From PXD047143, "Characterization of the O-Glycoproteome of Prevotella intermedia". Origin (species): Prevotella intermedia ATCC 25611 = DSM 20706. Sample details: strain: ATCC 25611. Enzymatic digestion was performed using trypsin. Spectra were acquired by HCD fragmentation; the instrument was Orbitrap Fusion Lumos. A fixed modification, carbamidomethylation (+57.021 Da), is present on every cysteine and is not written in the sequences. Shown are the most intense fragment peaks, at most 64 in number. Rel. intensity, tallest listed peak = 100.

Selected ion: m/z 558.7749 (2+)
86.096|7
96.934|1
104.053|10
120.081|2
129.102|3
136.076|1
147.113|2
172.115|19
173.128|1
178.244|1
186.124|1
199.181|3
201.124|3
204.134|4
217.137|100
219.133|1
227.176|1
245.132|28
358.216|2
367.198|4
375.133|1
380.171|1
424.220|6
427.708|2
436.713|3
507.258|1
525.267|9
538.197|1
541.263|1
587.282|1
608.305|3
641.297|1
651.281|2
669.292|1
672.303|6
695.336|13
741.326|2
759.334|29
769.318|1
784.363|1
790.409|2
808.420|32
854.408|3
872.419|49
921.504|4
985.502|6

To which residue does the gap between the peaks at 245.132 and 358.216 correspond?
The match is leucine or isoleucine (L/I): gap 113.084, residue mass 113.084.

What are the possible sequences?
{"MILSM[+15.9949]TGYGK": "very strong, 99%"}

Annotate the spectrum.
217.137 = a2 | 872.419 = y8 | 808.420 = y8-CH4SO | 759.334 = y7 | 245.132 = b2 | 695.336 = y7-CH4SO | 104.053 = M immonium | 525.267 = y5 | 86.096 = L/I immonium | 672.303 = y6 | 985.502 = y9 | 424.220 = y4 | 204.134 = y2 | 367.198 = y3 | 921.504 = y9-CH4SO | 854.408 = y8-H2O | 436.713 = y8(2+) | 129.102 = y1-H2O | 608.305 = y6-CH4SO | 199.181 = internal-IL-CO | 201.124 = internal-LS | 741.326 = y7-H2O | 147.113 = y1 | 358.216 = b3 | 427.708 = y8-H2O(2+) | 227.176 = internal-IL | 507.258 = y5-H2O | 173.128 = internal-LS-CO | 380.171 = y7(2+) | 136.076 = Y immonium | 186.124 = y2-H2O

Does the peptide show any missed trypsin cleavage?
It has none.

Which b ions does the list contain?
b2 and b3.

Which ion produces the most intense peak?
Peak m/z 217.137 -> a2: the first 2 residues (MI), charge 1+, minus CO.

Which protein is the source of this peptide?
YicC family protein (CTM58_09340, A0A2M8TWD4), residues 1 to 10 (other genes whose proteins hold it: 11).